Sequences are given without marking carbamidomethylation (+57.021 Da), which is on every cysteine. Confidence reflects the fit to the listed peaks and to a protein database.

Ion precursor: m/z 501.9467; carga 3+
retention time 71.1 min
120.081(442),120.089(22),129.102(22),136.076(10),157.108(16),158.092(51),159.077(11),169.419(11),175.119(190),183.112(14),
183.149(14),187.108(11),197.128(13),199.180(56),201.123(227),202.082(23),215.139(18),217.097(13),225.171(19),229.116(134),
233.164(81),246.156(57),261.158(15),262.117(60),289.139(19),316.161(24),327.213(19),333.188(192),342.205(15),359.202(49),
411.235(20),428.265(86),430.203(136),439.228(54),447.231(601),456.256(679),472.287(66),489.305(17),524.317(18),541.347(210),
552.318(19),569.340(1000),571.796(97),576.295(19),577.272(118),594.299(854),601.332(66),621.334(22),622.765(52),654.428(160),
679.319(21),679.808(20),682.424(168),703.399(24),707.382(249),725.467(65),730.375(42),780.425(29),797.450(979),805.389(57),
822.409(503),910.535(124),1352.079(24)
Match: RLGELIDLFNSAR - high, 99%
Molecular formula: C66H110N20O20 | Precursor mass error: -1.5 ppm | Explained intensity: 90% | Cleavages seen: 10 of 12 | Protein's organism: Mycobacterium tuberculosis
Fragment assignments:
175.12 y1
246.16 y2
333.19 y3
447.23 y4
594.30 y5
707.38 y6
822.41 y7
327.21 b3
456.26 b4
569.34 b5
682.42 b6
797.45 b7
910.54 b8
157.11 y1-H2O
158.09 y1-NH3
316.16 y3-NH3
430.20 y4-NH3
577.27 y5-NH3
289.14 y5-NH3^2
805.39 y7-NH3
439.23 b4-NH3
552.32 b5-NH3
780.43 b7-NH3
621.33 b11-NH3^2
428.27 a4
541.35 a5
654.43 a6
159.08 int SA
201.12 int ID-CO
202.08 int NS
229.12 int ID
233.16 int LF-CO
261.16 int LF
262.12 int FN
342.21 int LID
120.08 imm(F)

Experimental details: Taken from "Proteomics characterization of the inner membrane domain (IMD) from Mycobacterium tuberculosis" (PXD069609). Taxon: Mycobacterium tuberculosis TBR27. Sample conditions: material: inner membrane domain fraction; medium: Middlebrook 7H9 with OADC. The enzyme used for digestion was trypsin. The experiment used Q Exactive as its mass spectrometer.